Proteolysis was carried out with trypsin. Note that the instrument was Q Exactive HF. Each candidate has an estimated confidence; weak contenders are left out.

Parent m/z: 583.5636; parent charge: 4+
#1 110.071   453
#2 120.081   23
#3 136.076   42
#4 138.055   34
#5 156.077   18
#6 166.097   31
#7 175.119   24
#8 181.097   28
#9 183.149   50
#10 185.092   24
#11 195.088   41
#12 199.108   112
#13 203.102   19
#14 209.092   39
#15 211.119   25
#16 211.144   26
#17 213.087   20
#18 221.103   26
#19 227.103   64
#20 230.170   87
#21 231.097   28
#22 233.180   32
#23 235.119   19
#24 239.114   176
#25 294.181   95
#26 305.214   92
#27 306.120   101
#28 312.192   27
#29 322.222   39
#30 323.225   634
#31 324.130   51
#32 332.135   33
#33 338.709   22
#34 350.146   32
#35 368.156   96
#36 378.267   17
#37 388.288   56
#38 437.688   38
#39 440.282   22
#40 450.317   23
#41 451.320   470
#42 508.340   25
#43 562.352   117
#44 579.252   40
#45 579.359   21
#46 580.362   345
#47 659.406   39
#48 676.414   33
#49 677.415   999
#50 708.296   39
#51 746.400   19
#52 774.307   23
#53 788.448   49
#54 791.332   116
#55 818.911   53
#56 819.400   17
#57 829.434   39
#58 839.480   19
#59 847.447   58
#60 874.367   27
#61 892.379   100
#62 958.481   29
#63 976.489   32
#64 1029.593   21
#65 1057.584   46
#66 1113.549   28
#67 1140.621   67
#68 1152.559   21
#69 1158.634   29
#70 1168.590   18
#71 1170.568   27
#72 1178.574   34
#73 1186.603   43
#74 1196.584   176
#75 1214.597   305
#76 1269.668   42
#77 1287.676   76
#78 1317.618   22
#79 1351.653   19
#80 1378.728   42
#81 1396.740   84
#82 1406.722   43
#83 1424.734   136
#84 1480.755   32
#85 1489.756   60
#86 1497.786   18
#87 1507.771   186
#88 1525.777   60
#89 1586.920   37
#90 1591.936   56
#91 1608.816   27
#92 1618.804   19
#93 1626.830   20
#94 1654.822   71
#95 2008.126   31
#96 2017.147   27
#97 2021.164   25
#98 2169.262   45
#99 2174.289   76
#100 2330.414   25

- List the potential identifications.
  (tmtpro)-HTEPNETTPLTEPEK(tmtpro)
P(correct): 99%

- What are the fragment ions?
  110.071	imm(H)
181.097	internal-TP-H2O
183.149	internal-PL-CO
185.092	internal-TT-H2O
199.108	internal-TP
203.102	internal-TT
209.092	internal-EP-H2O
211.144	internal-PL
213.087	internal-TE-H2O
227.103	internal-EP
231.097	internal-TE
294.181	internal-TPL-H2O
305.214	tag ion
312.192	internal-TPL
451.320	y1
562.352	y2-H2O
580.362	y2
659.406	y3-H2O
677.415	y3
788.448	y4-H2O
818.911	b12-H2O++
819.400	b12-NH3++
1113.549	b7
1186.603	a8
1196.584	b8-H2O
1214.597	b8
1396.740	a10
1406.722	b10-H2O
1424.734	b10
1497.786	a11
1507.771	b11-H2O
1525.777	b11
1626.830	a12
1654.822	b12

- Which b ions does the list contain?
  b7, b8, b10, b11 and b12.

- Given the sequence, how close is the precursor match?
  The mass error is +0.1 ppm, as the calculated m/z is 583.5636.

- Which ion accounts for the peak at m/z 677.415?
  That peak, m/z 677.415, is y3: the last 3 residues (PEK), charge 1+.